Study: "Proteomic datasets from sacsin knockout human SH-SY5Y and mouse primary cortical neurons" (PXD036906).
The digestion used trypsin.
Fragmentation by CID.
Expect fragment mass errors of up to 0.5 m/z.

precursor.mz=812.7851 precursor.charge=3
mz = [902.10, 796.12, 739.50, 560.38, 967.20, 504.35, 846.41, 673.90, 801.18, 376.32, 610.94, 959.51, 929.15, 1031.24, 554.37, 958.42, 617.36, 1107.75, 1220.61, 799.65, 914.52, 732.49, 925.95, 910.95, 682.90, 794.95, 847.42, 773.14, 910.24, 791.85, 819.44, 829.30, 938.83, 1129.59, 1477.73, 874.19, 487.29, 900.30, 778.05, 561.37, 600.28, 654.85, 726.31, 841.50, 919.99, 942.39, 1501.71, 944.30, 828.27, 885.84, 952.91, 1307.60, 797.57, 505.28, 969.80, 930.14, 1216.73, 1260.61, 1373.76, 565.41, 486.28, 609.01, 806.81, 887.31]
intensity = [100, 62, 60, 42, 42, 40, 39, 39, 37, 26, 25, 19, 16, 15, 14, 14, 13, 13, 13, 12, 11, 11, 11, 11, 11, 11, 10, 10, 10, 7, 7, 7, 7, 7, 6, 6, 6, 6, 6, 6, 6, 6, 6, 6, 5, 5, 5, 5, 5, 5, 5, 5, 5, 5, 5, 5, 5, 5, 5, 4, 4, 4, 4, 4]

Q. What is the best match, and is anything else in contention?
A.
* (+229.16)-GSSVPTEGYISGLLNDIQK(+229.16) | near certain

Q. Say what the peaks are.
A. 376.32 -> y_1; 486.28 -> y_2-H2O; 487.29 -> y_2-NH3; 504.35 -> y_2; 505.28 -> y_2+i; 554.37 -> b_9^2; 560.38 -> b_4; 561.37 -> b_4+i; 565.41 -> y_8^2; 609.01 -> y_9^2; 610.94 -> b_10^2; 617.36 -> y_3; 673.90 -> b_12-H2O^2; 682.90 -> b_12^2; 732.49 -> y_4; 739.50 -> b_13^2; 796.12 -> b_14^2; 806.81 -> prec-H2O^3; 846.41 -> y_5; 847.42 -> y_5+i; 910.95 -> b_16^2; 959.51 -> y_6; 967.20 -> b_17^2; 1031.24 -> b_18^2; 1129.59 -> y_8; 1216.73 -> y_9; 1220.61 -> b_10; 1307.60 -> b_11; 1477.73 -> b_13